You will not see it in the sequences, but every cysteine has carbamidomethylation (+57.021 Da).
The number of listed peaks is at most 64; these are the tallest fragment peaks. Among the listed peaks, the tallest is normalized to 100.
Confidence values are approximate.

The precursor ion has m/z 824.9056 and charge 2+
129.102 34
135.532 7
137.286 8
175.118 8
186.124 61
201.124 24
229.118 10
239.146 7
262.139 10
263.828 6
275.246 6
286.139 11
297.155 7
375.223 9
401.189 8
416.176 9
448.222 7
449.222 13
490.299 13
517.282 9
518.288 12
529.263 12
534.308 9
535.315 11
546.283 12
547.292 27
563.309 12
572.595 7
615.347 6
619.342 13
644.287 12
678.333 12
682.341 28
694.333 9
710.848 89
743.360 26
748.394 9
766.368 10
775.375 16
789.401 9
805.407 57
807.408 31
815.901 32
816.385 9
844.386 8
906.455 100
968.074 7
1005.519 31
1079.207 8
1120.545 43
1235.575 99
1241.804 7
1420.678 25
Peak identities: 175.118 -> y1, 186.124 -> int GK, 201.124 -> a2, 229.118 -> b2, 286.139 -> b3, 416.176 -> int GKDD, 490.299 -> y4, 529.263 -> b5, 619.342 -> y5, 644.287 -> b6, 678.333 -> b13-H2O 2+, 682.341 -> y12 2+, 710.848 -> y13 2+, 743.360 -> b7, 748.394 -> y6, 766.368 -> y14-H2O 2+, 775.375 -> y14 2+, 805.407 -> y7, 815.901 -> p-H2O 2+, 816.385 -> p-NH3 2+, 906.455 -> y8, 1005.519 -> y9, 1120.545 -> y10, 1235.575 -> y11, 1420.678 -> y13
Peptide: VEGKDDVTGEELTTR
Probability correct: 99%
Runners-up: none found
Formula: C67H113N19O29
Monoisotopic mass: 1647.7952 Da
Mass error: +0.9 ppm
Cleavages seen: 12 of 14
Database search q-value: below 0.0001
Protein's organism: Escherichia coli
Measured neutral mass: 1647.797 Da
Stretches of unproven order: L12-T14

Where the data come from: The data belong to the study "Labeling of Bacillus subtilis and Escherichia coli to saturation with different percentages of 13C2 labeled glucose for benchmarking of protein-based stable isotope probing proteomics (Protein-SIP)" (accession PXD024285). Species in the dataset: Escherichia coli and Bacillus subtilis subsp. subtilis 6051-HGW. Digestion: trypsin. Fragmentation was carried out by HCD, with Q Exactive Plus as the instrument.